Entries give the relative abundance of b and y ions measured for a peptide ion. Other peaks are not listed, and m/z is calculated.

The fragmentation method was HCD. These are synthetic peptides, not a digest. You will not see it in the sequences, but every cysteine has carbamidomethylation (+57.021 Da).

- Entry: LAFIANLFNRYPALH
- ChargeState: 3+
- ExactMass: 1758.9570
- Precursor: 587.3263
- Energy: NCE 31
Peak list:
- 156.077 100 [y1]
- 185.128 45 [b2]
- 269.161 18 [y2]
- 332.197 26 [b3]
- 340.198 2 [y3]
- 435.733 2 [y7^2]
- 437.251 18 [y4]
- 445.281 2 [b4]
- 509.267 5 [y8^2]
- 565.809 5 [y9^2]
- 600.314 3 [y5]
- 622.830 16 [y10^2]
- 630.361 1 [b6]
- 658.349 72 [y11^2]
- 714.891 30 [y12^2]
- 756.415 3 [y6]
- 788.425 35 [y13^2]
- 823.944 17 [y14^2]
- 870.458 6 [y7]
- 1017.526 10 [y8]
- 1130.611 3 [y9]
- 1244.653 4 [y10]
- 1315.691 5 [y11]
- 1420.774 7 [b12]
- 1491.811 3 [b13]
$$$$

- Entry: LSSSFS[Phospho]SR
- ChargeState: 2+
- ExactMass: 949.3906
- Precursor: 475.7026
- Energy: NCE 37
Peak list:
- 175.119 100 [y1]
- 201.123 82 [b2]
- 429.149 7 [y3]
- 576.218 11 [y4]
- 663.250 15 [y5]
- 750.282 23 [y6]
- 837.314 23 [y7]
$$$$

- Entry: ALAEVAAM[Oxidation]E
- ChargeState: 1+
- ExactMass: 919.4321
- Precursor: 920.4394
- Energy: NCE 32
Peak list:
- 185.128 33 [b2]
- 256.166 69 [b3]
- 295.096 100 [y2]
- 366.133 45 [y3]
- 385.208 97 [b4]
- 437.170 27 [y4]
- 484.277 54 [b5]
- 536.238 19 [y5]
- 555.314 44 [b6]
- 626.351 26 [b7]
- 665.281 6 [y6]
- 773.386 5 [b8]
$$$$

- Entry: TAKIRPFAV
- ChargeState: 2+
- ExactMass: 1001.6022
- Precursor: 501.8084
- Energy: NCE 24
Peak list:
- 118.086 5 [y1]
- 173.092 17 [b2]
- 189.123 4 [y2]
- 301.187 7 [b3]
- 407.750 12 [b7^2]
- 414.271 13 [b4]
- 415.766 100 [y7^2]
- 433.245 10 [y4]
- 443.269 34 [b8^2]
- 451.285 20 [y8^2]
- 570.372 13 [b5]
- 589.346 26 [y5]
- 702.430 59 [y6]
- 814.493 4 [b7]
- 830.525 42 [y7]
- 885.531 9 [b8]
- 901.562 2 [y8]
$$$$

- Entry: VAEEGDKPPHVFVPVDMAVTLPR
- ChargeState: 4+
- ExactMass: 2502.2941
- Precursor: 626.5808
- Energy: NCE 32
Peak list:
- 171.113 11 [b2]
- 175.119 6 [y1]
- 272.172 17 [y2]
- 293.190 5 [y5^2]
- 300.155 5 [b3]
- 385.256 19 [y3]
- 429.198 4 [b4]
- 436.219 1 [b12^3]
- 486.303 100 [y4]
- 530.757 7 [b10^2]
- 580.291 10 [b11^2]
- 585.372 61 [y5]
- 601.246 5 [b6]
- 640.317 2 [b18^3]
- 653.825 26 [b12^2]
- 656.409 29 [y6]
- 703.359 52 [b13^2]
- 729.341 3 [b7]
- 751.886 3 [b14^2]
- 787.449 6 [y7]
- 801.420 4 [b15^2]
- 858.933 61 [b16^2]
- 902.476 7 [y8]
- 924.453 11 [b17^2]
- 959.972 6 [b18^2]
- 1060.506 3 [b10]
- 1159.574 3 [b11]
- 1306.643 3 [b12]
- 1405.711 11 [b13]
$$$$

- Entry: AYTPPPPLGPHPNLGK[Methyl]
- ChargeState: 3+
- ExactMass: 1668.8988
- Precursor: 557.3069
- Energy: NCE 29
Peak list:
- 161.128 2 [y1]
- 235.108 22 [b2]
- 271.668 2 [y5^2]
- 336.155 9 [b3]
- 417.235 2 [y8^2]
- 473.777 1 [y9^2]
- 522.303 17 [y10^2]
- 542.330 11 [y5]
- 570.830 85 [y11^2]
- 619.356 100 [y12^2]
- 667.883 55 [y13^2]
- 679.389 1 [y6]
- 718.406 3 [y14^2]
- 776.441 3 [y7]
- 833.463 3 [y8]
- 946.547 1 [y9]
- 1043.600 6 [y10]
- 1140.652 7 [y11]
- 1237.705 3 [y12]
$$$$

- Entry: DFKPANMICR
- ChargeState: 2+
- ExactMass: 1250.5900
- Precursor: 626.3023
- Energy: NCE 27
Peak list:
- 175.119 1 [y1]
- 263.103 2 [b2]
- 391.198 3 [b3]
- 431.207 6 [y7^2]
- 448.234 1 [y3]
- 495.255 23 [y8^2]
- 568.789 14 [y9^2]
- 579.274 1 [y4]
- 693.317 2 [y5]
- 764.354 3 [y6]
- 861.407 100 [y7]
- 989.502 2 [y8]
$$$$

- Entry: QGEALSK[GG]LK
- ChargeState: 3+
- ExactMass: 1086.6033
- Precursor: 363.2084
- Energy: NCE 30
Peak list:
- 147.113 65 [y1]
- 186.087 13 [b2]
- 260.197 65 [y2]
- 295.187 8 [y4^2]
- 315.130 30 [b3]
- 386.167 34 [b4]
- 471.256 9 [b8^2]
- 502.335 45 [y3]
- 589.367 100 [y4]
- 702.451 11 [y5]
- 773.488 7 [y6]
$$$$

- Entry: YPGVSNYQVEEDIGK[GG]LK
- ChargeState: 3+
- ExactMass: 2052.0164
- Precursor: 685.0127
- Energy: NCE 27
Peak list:
- 147.113 17 [y1]
- 260.197 11 [y2]
- 318.145 3 [b3]
- 336.724 4 [y5^2]
- 394.237 2 [y6^2]
- 417.213 8 [b4]
- 458.759 3 [y7^2]
- 502.335 14 [y3]
- 504.245 6 [b5]
- 523.280 5 [y8^2]
- 559.356 100 [y4]
- 572.814 5 [y9^2]
- 618.288 40 [b6]
- 672.440 35 [y5]
- 775.396 3 [y12^2]
- 781.352 39 [b7]
- 787.467 61 [y6]
- 896.957 7 [y15^2]
- 909.410 76 [b8]
- 916.510 72 [y7]
- 945.484 13 [y16^2]
- 1008.479 46 [b9]
- 1045.552 77 [y8]
- 1137.521 15 [b10]
- 1144.621 37 [y9]
- 1272.679 5 [y10]
- 1381.591 18 [b12]
$$$$